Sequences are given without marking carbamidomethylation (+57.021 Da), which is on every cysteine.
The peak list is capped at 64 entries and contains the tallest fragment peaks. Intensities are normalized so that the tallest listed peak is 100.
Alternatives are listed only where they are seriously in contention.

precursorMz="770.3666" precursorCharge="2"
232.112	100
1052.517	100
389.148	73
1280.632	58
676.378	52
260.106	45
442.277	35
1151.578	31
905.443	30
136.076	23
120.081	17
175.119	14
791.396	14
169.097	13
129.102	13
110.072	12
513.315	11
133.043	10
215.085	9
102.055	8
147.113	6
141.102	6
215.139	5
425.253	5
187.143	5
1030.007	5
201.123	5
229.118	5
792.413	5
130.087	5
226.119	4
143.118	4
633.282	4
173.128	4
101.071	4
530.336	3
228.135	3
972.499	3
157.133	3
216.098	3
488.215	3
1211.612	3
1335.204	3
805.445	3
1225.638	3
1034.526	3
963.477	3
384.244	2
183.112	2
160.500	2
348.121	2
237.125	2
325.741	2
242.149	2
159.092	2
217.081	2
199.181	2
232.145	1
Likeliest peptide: CVEVFNDYAPLGR (confidence 99%)
Modifications: only the fixed ones; Calculated mass: 1538.7188 Da; Explained intensity: 82%; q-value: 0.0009; Observed mass: 1538.719 Da; Termini: one end was not made by the enzyme; Order not fixed by the main ion series: C1-V2, P10-L11
Peak annotations:
232.112	100 a2
1052.517	100 y9
389.148	73 b3
1280.632	58 y11
676.378	52 y6
260.106	45 b2
442.277	35 y4
1151.578	31 y10
905.443	30 y8
136.076	23 imm Y
120.081	17 imm F
175.119	14 y1
791.396	14 y7
169.097	13 int. AP
129.102	13 none
110.072	12 none
513.315	11 y5
133.043	10 a1
215.085	9 none
102.055	8 imm E
147.113	6 none
141.102	6 int. AP-CO
215.139	5 none
425.253	5 y4-NH3
187.143	5 none
1030.007	5 none
201.123	5 int. VE-CO
229.118	5 int. VE
792.413	5 none
130.087	5 none
226.119	4 none
143.118	4 none
633.282	4 none
173.128	4 none
101.071	4 none
530.336	3 none
228.135	3 none
972.499	3 none
157.133	3 none
216.098	3 none
488.215	3 b4
1211.612	3 none
1335.204	3 none
805.445	3 none
1225.638	3 none
1034.526	3 none
963.477	3 none
384.244	2 none
183.112	2 none
160.500	2 none
348.121	2 none
237.125	2 none
325.741	2 none
242.149	2 none
159.092	2 none
217.081	2 none
199.181	2 none
232.145	1 y2

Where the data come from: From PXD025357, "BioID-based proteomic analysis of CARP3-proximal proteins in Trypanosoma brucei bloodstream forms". The analysed material came from Trypanosoma brucei. Conditions of this sample: material: cells; time: bloodstream form. Digestion was done with trypsin. Acquisition instrument: Q Exactive. Processing: isotope clusters collapsed and converted to charge 1; other peaks left as measured.